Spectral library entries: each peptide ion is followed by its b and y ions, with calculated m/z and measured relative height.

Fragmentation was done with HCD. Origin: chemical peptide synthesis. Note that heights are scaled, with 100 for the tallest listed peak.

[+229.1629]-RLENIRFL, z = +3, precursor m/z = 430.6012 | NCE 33
132.102 ... 56 y1;
193.639 ... 56 b1(2+);
279.170 ... 44 y2;
314.703 ... 78 b3(2+);
371.724 ... 100 b4(2+);
428.266 ... 89 b5(2+);
435.271 ... 78 y3;
548.355 ... 67 y4;
628.398 ... 11 b3;
662.398 ... 89 y5;
791.441 ... 22 y6;
904.525 ... 22 y7

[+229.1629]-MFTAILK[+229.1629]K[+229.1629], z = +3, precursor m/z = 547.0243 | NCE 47
361.211 ... 66 b1;
376.276 ... 100 y1;
423.812 ... 7 y3(2+);
480.355 ... 5 y4(2+);
508.279 ... 28 b2;
515.873 ... 6 y5(2+);
566.397 ... 8 y6(2+);
609.327 ... 46 b3;
639.931 ... 14 y7(2+);
680.364 ... 71 b4;
733.534 ... 13 y2;
793.448 ... 31 b5;
846.618 ... 11 y3;
906.532 ... 19 b6;
959.702 ... 9 y4

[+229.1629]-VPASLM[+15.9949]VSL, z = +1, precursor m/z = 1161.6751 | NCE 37
219.134 ... 2 y2;
329.239 ... 100 b1;
426.291 ... 7 b2;
497.328 ... 15 b3;
584.361 ... 27 b4;
697.445 ... 19 b5;
833.444 ... 2 y8;
844.480 ... 5 b6

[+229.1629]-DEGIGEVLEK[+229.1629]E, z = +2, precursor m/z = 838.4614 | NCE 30
345.197 ... 99 b1;
474.240 ... 82 b2;
505.318 ... 100 y2;
531.261 ... 53 b3;
634.361 ... 42 y3;
644.345 ... 61 b4;
701.367 ... 18 b5;
747.445 ... 40 y4;
764.935 ... 93 b10(2+);
830.409 ... 50 b6;
846.513 ... 28 y5;
929.478 ... 32 b7;
975.556 ... 7 y6;
1032.578 ... 41 y7;
1042.562 ... 18 b8;
1145.661 ... 6 y8;
1171.604 ... 24 b9;
1202.683 ... 22 y9;
1331.726 ... 14 y10

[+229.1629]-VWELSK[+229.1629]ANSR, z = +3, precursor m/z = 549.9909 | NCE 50
175.119 ... 94 y1;
262.151 ... 17 y2;
329.239 ... 100 b1;
376.194 ... 9 y3;
446.264 ... 3 y6(2+);
447.231 ... 20 y4;
502.806 ... 5 y7(2+);
515.318 ... 40 b2;
567.327 ... 4 y8(2+);
644.361 ... 58 b3;
660.367 ... 4 y9(2+);
757.445 ... 15 b4;
804.489 ... 2 y5;
844.477 ... 9 b5;
891.521 ... 6 y6;
1004.605 ... 3 y7;
1133.648 ... 3 y8;
1319.727 ... 4 y9

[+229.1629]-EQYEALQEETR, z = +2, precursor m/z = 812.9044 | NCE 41
175.119 ... 54 y1;
276.167 ... 96 y2;
359.213 ... 62 b1;
405.209 ... 25 y3;
487.271 ... 56 b2;
534.252 ... 10 y4;
650.335 ... 33 b3;
662.310 ... 10 y5;
775.394 ... 12 y6;
779.377 ... 88 b4;
846.432 ... 41 y7;
850.414 ... 100 b5;
963.498 ... 40 b6;
975.474 ... 15 y8;
1091.557 ... 15 b7;
1138.537 ... 21 y9;
1220.600 ... 9 b8;
1266.596 ... 24 y10;
1349.642 ... 5 b9

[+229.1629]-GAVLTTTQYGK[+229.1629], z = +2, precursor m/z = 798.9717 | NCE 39
287.192 ... 28 b1;
358.229 ... 90 b2;
376.276 ... 29 y1;
433.297 ... 56 y2;
457.297 ... 100 b3;
570.381 ... 57 b4;
596.361 ... 40 y3;
671.429 ... 27 b5;
724.419 ... 16 y4;
772.477 ... 15 b6;
825.467 ... 21 y5;
873.524 ... 9 b7;
926.514 ... 19 y6;
1001.583 ... 14 b8;
1027.562 ... 23 y7;
1140.646 ... 17 y8;
1164.646 ... 6 b9;
1221.668 ... 3 b10;
1239.715 ... 9 y9;
1310.752 ... 2 y10

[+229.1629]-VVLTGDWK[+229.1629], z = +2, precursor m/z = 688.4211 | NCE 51
329.239 ... 100 b1;
376.276 ... 18 y1;
428.307 ... 40 b2;
541.391 ... 8 b3;
562.355 ... 15 y2;
642.439 ... 2 b4;
699.460 ... 1 b5;
734.403 ... 1 y4;
814.487 ... 2 b6;
835.451 ... 1 y5

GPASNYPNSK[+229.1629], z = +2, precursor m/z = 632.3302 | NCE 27
155.081 ... 4 b2;
226.119 ... 4 b3;
313.151 ... 5 b4;
376.276 ... 5 y1;
419.237 ... 4 y5(2+);
463.308 ... 3 y2;
519.775 ... 4 y7(2+);
577.351 ... 5 y3;
590.257 ... 14 b6;
674.403 ... 100 y4;
837.467 ... 19 y5;
951.510 ... 5 y6;
1109.579 ... 3 y8

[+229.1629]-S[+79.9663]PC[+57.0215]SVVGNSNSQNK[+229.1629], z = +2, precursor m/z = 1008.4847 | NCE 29
376.276 ... 22 y1;
397.169 ... 100 b1;
490.319 ... 19 y2;
618.377 ... 8 y3;
654.252 ... 5 b3;
705.409 ... 10 y4;
810.404 ... 10 y13(2+);
819.452 ... 11 y5;
840.352 ... 2 b5;
906.484 ... 13 y6;
939.421 ... 21 b6;
996.442 ... 2 b7;
1020.527 ... 7 y7;
1077.549 ... 43 y8;
1110.485 ... 5 b8;
1176.617 ... 30 y9;
1275.685 ... 9 y10;
1362.718 ... 6 y11;
1522.748 ... 3 y12;
1619.801 ... 45 y13;
1640.694 ... 3 b13

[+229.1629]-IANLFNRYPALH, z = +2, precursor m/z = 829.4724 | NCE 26
156.077 ... 37 y1;
269.161 ... 7 y2;
343.254 ... 16 b1;
414.291 ... 8 b2;
437.251 ... 17 y4;
611.351 ... 9 b8(2+);
641.418 ... 9 b4;
695.396 ... 19 b10(2+);
751.938 ... 100 b11(2+);
788.487 ... 9 b5;
1017.526 ... 11 y8;
1130.611 ... 11 y9;
1221.694 ... 20 b8;
1244.653 ... 17 y10;
1315.691 ... 37 y11;
1389.784 ... 11 b10;
1502.868 ... 61 b11